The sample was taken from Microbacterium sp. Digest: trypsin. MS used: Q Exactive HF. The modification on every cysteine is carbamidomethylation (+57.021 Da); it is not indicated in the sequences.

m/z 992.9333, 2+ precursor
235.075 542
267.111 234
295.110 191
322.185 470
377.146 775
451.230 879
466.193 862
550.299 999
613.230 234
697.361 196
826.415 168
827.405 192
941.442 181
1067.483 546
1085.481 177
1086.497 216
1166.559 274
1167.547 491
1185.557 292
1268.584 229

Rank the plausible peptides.
AIHEVFEDGSVTSM(ox)FGGDA
Est. probability: 99%

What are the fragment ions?
466.193 (y_5) | 613.230 (y_6) | 322.185 (b_3) | 451.230 (b_4) | 550.299 (b_5) | 697.361 (b_6) | 826.415 (b_7) | 941.442 (b_8) | 1085.481 (b_10) | 1067.483 (b_10-H2O) | 1166.559 (b_11-H2O) | 235.075 (internal SM(ox)) | 267.111 (internal HE) | 295.110 (internal M(ox)F) | 377.146 (internal FGGD)

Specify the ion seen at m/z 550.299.
The ion observed at m/z 550.299 is b_5. It represents the first 5 residues (AIHEV), charge 1+.